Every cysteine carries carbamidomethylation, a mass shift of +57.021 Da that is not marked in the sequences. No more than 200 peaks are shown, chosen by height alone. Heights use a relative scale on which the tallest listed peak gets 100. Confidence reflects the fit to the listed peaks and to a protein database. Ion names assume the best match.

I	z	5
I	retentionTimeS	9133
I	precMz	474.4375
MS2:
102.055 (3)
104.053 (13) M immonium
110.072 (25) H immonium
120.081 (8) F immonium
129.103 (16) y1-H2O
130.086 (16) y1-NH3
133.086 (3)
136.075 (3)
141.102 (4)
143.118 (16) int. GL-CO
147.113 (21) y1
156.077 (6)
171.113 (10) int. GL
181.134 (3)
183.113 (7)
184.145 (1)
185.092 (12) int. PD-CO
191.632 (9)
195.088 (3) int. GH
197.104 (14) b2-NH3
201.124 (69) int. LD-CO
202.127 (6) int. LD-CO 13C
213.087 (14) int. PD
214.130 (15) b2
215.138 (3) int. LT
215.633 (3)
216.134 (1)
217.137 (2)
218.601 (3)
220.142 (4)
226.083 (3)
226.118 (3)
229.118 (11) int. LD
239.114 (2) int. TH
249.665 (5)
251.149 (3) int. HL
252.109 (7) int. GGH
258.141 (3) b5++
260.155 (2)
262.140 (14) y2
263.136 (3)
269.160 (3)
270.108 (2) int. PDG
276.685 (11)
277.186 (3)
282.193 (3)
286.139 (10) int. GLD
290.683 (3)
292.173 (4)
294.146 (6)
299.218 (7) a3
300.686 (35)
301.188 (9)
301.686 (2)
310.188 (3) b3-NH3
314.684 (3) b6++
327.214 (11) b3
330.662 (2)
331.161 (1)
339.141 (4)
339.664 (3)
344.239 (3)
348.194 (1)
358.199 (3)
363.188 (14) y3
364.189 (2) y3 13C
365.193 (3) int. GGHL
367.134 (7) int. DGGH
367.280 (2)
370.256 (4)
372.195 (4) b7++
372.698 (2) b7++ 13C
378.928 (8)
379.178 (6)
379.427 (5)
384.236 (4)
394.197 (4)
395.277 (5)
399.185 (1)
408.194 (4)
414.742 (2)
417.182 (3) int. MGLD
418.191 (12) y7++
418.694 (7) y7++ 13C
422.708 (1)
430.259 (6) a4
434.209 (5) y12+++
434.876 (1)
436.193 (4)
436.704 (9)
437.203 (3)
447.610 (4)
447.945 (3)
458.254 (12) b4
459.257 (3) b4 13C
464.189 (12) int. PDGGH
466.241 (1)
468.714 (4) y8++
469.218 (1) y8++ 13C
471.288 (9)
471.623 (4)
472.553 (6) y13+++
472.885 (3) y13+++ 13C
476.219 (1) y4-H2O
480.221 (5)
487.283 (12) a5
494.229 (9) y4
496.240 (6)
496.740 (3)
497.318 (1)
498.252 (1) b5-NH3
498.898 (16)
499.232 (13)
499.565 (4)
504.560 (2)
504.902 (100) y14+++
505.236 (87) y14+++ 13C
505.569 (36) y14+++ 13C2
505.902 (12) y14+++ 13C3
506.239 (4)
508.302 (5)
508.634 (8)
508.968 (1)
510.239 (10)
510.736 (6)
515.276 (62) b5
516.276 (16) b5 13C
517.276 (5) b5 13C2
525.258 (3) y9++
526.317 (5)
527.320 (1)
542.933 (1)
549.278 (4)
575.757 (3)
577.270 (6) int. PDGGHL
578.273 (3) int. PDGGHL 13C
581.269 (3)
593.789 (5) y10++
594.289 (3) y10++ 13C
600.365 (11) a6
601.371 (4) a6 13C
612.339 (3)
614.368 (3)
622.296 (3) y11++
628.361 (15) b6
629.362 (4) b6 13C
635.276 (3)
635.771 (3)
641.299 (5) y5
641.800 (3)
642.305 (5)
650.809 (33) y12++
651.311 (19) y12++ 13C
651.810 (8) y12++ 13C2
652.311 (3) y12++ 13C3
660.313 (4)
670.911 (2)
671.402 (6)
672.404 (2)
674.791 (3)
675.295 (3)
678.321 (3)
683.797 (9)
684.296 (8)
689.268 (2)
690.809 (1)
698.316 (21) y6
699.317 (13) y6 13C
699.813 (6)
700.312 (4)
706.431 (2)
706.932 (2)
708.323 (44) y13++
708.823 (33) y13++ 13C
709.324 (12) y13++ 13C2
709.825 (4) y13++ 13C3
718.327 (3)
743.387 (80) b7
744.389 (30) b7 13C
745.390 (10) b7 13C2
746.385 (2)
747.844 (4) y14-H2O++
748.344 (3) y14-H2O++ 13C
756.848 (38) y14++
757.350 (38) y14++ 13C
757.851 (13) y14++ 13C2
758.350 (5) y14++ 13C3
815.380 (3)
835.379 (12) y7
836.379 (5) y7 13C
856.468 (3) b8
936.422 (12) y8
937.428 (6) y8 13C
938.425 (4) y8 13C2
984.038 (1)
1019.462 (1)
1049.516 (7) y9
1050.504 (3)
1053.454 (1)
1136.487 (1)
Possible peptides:
- GRIMGLDLPDGGHLTHGFMTDK - very strong
Formula: C102H162N30O31S2
Calculated mass: 2367.1464 Da
Error: +2.0 ppm
Protein: Serine hydroxymethyltransferase, cytosolic (SHMT1, P34896)
Location: 136-157
Protein's organism: Homo sapiens
Measured neutral mass: 2367.151 Da

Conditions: Origin (species): Homo sapiens. The sample: method: Q Exactive, LC-MS/MS. Fragmented using HCD.